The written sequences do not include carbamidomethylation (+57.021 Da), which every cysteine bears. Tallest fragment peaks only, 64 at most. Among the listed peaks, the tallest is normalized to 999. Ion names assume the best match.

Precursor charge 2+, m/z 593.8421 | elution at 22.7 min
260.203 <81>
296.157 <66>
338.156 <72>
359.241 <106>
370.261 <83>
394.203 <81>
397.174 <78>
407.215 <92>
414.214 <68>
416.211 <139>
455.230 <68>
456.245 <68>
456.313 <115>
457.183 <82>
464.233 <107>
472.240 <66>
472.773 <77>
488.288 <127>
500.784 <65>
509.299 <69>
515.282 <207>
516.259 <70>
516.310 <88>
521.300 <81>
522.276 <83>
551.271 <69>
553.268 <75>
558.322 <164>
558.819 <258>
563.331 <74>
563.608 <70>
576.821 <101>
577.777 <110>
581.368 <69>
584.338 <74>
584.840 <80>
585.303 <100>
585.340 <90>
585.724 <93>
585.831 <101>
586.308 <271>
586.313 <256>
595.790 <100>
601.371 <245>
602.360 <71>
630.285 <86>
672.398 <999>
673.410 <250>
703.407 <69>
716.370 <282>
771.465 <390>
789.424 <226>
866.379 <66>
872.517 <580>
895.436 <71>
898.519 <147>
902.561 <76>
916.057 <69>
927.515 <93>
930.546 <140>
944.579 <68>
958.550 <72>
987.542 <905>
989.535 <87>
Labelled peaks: 359.241 is y3; 488.288 is y4; 601.371 is y5; 672.398 is y6; 771.465 is y7; 872.517 is y8; 987.542 is y9; 558.322 is y10++; 416.211 is b4; 515.282 is b5; 586.313 is b6; 584.338 is y5-NH3; 584.840 is p-H2O++; 585.340 is p-NH3++
Proposed peptides:
1) AKDTVALEALR	secure
Formula: C51H91N15O17
Precursor mass error: -1.8 ppm
Matched intensity: 46%
Cleavages seen: 8 of 10
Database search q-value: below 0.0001
Measured neutral mass: 1185.670 Da
Residues the ladder does not order: A9-R11

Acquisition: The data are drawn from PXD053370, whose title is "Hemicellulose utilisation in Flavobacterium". The sample under study is from Flavobacterium sp. F52. Experimental condition: strain: DSM2064 (UW101); material: whole cells; medium: minimal A medium with glucose. The digest was prepared with trypsin. Mass spectrometer: Orbitrap Fusion.